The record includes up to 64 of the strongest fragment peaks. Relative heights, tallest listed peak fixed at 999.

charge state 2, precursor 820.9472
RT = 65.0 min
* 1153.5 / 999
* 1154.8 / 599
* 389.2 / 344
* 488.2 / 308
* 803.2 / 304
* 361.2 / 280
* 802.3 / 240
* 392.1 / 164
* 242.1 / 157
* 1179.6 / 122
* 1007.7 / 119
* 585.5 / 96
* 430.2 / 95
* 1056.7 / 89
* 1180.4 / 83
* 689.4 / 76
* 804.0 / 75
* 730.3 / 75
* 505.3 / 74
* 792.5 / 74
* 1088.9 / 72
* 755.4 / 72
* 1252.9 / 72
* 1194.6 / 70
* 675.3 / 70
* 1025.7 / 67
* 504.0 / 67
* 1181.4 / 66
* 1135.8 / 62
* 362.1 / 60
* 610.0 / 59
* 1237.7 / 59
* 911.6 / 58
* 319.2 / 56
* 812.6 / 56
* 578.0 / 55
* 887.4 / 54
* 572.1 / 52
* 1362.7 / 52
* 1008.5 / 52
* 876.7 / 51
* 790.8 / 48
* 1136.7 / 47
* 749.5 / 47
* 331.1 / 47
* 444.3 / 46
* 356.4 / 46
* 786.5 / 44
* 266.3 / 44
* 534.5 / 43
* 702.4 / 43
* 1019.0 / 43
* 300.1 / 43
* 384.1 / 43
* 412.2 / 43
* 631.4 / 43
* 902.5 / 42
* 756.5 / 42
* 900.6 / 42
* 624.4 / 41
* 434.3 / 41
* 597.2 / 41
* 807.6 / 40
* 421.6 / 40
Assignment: (+26)-SGAFVPGIRPGEQTAK (confidence 85%)
PTMs: an acetaldehyde adduct on the N-terminus
Theoretical neutral mass: 1639.8682 Da
Share of listed intensity explained: 43%
Backbone bonds with an ion: 8 of 15
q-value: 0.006
Protein: Protein translocase subunit SecY (secY, P0AGA4)
Protein positions: 349-364
Order not shown by the fragments: S1-A3, G7-I8, P10-E12, T14-K16
Fragment ions: 1153.5 y11, 389.2 b4, 488.2 b5, 361.2 a4, 242.1 b3, 585.5 b6, 430.2 y4-NH3, 1056.7 y10, 730.3 y7, 755.4 b8, 1252.9 y12, 1194.6 b12, 911.6 b9, 319.2 y3, 756.5 b8+i, 624.4 b7-H2O

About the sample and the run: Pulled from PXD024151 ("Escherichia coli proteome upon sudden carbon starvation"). In terms of species, the sample is from Escherichia coli. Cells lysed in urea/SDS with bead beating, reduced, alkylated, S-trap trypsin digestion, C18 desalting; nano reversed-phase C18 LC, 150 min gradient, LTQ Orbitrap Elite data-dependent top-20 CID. Sample conditions: material: cells. The digest was prepared with trypsin. Instrument: LTQ Orbitrap Elite (fragmentation by CID). The fragment scans are low resolution (about ±0.5 m/z).